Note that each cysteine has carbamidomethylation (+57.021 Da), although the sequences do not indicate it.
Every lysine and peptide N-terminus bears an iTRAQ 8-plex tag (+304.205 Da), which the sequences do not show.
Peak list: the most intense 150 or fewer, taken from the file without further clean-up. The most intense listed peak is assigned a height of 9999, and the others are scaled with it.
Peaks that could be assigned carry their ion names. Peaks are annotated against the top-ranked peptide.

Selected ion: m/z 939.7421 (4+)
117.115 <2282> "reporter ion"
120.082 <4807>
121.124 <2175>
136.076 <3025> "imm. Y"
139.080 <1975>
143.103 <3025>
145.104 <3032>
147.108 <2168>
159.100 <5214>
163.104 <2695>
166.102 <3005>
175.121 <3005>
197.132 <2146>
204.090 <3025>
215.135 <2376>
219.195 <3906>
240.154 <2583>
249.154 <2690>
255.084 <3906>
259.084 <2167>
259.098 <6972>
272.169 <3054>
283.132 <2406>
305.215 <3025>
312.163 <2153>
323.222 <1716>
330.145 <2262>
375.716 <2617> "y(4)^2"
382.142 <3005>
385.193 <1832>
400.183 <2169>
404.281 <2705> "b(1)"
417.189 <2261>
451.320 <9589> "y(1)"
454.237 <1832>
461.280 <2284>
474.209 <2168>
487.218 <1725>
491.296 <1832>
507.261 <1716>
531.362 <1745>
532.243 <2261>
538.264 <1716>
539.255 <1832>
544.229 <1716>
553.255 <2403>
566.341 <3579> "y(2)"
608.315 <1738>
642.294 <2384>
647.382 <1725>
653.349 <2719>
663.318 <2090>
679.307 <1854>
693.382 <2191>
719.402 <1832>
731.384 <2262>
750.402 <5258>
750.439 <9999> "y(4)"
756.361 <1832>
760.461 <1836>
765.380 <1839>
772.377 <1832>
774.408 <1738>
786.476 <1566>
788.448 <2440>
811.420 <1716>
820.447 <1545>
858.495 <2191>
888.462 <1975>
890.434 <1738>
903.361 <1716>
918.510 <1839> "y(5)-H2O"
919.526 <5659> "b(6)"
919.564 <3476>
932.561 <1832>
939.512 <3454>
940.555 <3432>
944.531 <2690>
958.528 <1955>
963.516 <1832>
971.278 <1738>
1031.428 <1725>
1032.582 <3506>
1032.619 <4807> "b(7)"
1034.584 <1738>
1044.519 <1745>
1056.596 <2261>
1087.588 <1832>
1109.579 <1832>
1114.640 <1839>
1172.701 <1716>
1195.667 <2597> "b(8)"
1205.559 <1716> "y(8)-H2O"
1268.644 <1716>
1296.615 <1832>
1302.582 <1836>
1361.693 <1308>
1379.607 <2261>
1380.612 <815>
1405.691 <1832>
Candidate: VSVTIDIYNQGTSTAYDVSLTDDGWPSDK [probable]
Modified residues: only the fixed ones | Formula: C151[13C]14H255N39[15N]2O58 | Calculated monoisotopic mass: 3754.8675 Da | Error: +19.1 ppm | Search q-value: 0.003

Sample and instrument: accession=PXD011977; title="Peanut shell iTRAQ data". The sample was obtained from Arachis hypogaea. Sample conditions: run type: fraction series; material: shell; extract: high-pH reversed-phase peptide fraction; itraq channels: mixed treatment conditions. Digestion of the proteins employed trypsin. Instrument = TripleTOF 5600.